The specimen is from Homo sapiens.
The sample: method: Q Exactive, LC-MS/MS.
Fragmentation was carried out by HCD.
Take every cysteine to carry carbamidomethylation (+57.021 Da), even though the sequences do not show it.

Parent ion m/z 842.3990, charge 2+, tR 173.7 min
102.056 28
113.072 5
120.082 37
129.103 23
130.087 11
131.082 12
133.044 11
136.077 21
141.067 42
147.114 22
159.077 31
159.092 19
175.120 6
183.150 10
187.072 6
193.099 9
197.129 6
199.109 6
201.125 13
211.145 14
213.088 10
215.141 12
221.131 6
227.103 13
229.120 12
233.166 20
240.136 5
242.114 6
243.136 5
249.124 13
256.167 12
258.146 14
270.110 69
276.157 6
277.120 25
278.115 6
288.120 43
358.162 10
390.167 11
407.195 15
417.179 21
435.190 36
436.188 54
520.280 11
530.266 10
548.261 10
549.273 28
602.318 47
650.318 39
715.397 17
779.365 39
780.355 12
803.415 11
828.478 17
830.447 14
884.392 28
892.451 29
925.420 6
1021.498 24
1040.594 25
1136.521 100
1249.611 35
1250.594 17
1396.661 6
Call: GTEFIDELETLCQ[Deamidated]K
Confidence in the match: near certain, 99%
PTMs: deamidation on Q13
Precursor error: +7.4 ppm
Intensity explained: 69%
Cleavages seen: 12 of 13
Protein match: Serine hydroxymethyltransferase, cytosolic (SHMT1, P34896)
Protein positions: 85-98
Peak identities: 147.114 (y(1)), 276.157 (y(2)), 436.188 (y(3)), 549.273 (y(4)), 650.318 (y(5)), 779.365 (y(6)), 892.451 (y(7)), 1021.498 (y(8)), 1136.521 (y(9)), 1249.611 (y(10)), 1396.661 (y(11)), 159.077 (b(2)), 288.120 (b(3)), 435.190 (b(4)), 129.103 (y(1)-H2O), 130.087 (y(1)-NH3), 258.146 (y(2)-H2O), 141.067 (b(2)-H2O), 270.110 (b(3)-H2O), 417.179 (b(4)-H2O), 530.266 (b(5)-H2O), 131.082 (a(2)), 407.195 (a(4)), 197.129 (int. TL-H2O), 201.125 (int. ID-CO), 215.141 (int. TL), 229.120 (int. ID), 243.136 (int. EL), 249.124 (int. EF-CO), 277.120 (int. EF), 358.162 (int. IDE), 102.056 (imm E), 120.082 (imm F), 133.044 (imm C(cam))